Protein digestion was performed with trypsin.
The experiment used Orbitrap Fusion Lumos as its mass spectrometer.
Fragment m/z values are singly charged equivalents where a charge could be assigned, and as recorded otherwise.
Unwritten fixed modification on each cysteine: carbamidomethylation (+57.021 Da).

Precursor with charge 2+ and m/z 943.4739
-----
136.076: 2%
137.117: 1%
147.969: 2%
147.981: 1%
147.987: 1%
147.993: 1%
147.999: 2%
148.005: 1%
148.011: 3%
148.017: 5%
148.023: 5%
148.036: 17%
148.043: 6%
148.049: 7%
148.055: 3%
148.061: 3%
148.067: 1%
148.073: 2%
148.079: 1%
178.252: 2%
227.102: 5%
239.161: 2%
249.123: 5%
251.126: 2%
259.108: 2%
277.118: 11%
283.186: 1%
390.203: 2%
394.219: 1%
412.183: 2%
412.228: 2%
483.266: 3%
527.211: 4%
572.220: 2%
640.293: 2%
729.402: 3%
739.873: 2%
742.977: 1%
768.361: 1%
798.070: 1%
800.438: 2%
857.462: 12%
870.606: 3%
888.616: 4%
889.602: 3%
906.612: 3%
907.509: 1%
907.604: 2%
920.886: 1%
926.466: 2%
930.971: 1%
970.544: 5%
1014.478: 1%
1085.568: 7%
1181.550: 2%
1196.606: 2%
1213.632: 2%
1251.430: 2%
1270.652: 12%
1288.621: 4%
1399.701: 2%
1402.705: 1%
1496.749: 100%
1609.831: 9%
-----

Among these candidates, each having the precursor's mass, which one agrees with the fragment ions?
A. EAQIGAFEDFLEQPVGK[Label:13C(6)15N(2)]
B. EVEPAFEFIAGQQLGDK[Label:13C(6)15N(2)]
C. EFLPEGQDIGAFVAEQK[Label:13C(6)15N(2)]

EFLPEGQDIGAFVAEQK[Label:13C(6)15N(2)], labeled C.

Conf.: 99%
Ion assignments:
ion	m/z
y1-H2O	137.117
internal PE	227.102
a2	249.123
b2-H2O	259.108
b2	277.118
y2	283.186
b3	390.203
y3-H2O	394.219
internal PEGQ	412.183
y3	412.228
y4	483.266
internal PEGQD	527.211
internal PEGQDI	640.293
y6	729.402
y14-H2O²⁺	739.873
y7	800.438
y8	857.462
y9	970.544
y10	1085.568
y11-NH3	1196.606
y11	1213.632
y12	1270.652
y13	1399.701
y14	1496.749
y15	1609.831